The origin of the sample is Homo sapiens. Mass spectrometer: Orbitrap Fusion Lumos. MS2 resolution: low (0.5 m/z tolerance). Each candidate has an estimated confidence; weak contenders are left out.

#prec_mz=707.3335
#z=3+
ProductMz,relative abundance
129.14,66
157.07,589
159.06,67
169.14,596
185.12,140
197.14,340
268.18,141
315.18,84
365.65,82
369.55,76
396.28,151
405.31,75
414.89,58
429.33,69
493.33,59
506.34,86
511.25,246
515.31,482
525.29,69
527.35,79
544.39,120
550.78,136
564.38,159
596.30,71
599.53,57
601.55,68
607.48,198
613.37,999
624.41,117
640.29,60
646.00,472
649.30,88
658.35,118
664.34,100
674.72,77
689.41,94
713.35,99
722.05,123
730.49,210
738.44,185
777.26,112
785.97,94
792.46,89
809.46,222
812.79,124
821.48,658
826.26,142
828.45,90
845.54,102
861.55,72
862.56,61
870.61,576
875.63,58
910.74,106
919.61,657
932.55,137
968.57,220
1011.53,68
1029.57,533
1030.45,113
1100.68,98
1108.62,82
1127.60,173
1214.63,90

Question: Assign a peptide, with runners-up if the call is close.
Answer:
  AIPVAQDLNAPSDWDS(ph)RGK, 99%

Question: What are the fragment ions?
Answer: 129.14 y1-18, 157.07 a2, 159.06 imm W, 185.12 b2, 365.65 y6-98^2, 414.89 y6^2, 429.33 y4-98, 515.31 y9-98^2, 527.35 y4, 544.39 y5-98, 550.78 y10-98^2, 564.38 y9^2, 646.00 y17^3, 664.34 y12-98^2, 713.35 y12^2, 722.05 y13-98^2, 730.49 y6-98, 785.97 y14-98^2, 821.48 y15-98^2, 828.45 y6, 845.54 y7-98, 861.55 y15-18^2, 870.61 y15^2, 919.61 y17-98^2 or y16^2, 932.55 y8-98, 968.57 y17^2, 1127.60 y9, 1214.63 y11-98